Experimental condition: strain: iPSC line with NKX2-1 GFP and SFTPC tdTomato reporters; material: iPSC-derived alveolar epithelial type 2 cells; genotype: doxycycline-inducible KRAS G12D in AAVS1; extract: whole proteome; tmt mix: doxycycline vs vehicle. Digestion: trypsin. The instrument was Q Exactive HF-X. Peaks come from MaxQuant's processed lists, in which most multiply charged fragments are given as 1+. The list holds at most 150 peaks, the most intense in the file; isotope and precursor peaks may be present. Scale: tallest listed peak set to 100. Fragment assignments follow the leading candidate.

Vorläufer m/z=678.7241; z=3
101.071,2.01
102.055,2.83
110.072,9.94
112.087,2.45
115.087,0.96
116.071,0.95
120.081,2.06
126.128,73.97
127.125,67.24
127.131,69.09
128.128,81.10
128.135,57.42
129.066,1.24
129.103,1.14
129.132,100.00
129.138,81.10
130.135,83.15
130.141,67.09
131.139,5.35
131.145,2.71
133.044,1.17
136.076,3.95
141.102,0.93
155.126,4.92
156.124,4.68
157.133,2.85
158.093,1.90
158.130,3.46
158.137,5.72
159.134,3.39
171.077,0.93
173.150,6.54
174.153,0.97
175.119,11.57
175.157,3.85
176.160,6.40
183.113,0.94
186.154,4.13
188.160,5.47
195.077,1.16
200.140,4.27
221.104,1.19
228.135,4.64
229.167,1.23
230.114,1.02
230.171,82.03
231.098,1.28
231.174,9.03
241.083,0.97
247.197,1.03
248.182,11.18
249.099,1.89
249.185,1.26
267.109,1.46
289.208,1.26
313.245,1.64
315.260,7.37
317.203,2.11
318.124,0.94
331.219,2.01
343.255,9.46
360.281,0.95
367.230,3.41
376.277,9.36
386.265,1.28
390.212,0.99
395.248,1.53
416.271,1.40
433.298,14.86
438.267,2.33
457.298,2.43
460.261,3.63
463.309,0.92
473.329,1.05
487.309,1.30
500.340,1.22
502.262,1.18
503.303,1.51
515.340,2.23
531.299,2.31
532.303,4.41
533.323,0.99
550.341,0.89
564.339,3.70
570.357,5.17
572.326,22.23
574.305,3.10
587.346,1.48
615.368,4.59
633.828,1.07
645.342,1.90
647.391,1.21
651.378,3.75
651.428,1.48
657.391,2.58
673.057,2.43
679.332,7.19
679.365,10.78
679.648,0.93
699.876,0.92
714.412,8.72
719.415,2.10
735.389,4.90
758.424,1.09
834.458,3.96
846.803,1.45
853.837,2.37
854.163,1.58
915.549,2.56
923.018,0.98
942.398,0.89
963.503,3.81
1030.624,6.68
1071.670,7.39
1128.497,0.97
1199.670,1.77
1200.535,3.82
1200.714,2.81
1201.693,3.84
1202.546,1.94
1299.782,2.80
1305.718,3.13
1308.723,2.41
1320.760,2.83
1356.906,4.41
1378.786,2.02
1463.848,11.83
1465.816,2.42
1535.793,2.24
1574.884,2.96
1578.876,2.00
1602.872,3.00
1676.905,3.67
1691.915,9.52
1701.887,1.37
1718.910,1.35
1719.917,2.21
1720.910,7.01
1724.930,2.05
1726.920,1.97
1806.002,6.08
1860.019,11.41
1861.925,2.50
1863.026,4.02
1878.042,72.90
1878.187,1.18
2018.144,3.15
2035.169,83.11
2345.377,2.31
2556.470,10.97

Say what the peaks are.
102.055 → E immonium
110.072 → H immonium
126.128 → tag reporter
127.125 → tag reporter
127.131 → tag reporter
128.128 → tag reporter
128.135 → tag reporter
129.132 → tag reporter
129.138 → tag reporter
130.135 → tag reporter
130.141 → tag reporter
131.139 → tag reporter
131.145 → tag reporter
136.076 → Y immonium
230.171 → cleaved tag
231.174 → cleaved tag iso1
315.260 → a(1)
343.255 → b(1)
376.277 → y(1)
416.271 → y(2)-NH3
433.298 → y(2)
457.298 → b(2)
570.357 → y(3)
572.326 → b(3)
657.391 → y(4)
673.057 → parent-NH3(3+)
714.412 → y(5)
735.389 → b(4)
834.458 → b(5)
963.503 → b(6)
1071.670 → y(6)
1200.714 → y(7)
1299.782 → y(8)
1320.760 → b(7)
1691.915 → y(11)

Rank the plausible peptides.
[+229.1629]-INDYVEK[+229.1629]GSHGK[+229.1629]
How sure: 99%
Other candidates: none

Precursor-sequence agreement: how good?
Theoretical m/z 678.7244; mass error -0.5 ppm.

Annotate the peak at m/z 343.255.
The signal at m/z 343.255 is annotated b(1): the first residue (I), charge 1+.

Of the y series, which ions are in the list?
y1, y2, y3, y4, y5, y6, y7, y8 and y11.

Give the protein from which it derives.
Alpha-1-antiproteinase (SERPINA1, P34955, Bos taurus), residues 179 to 190.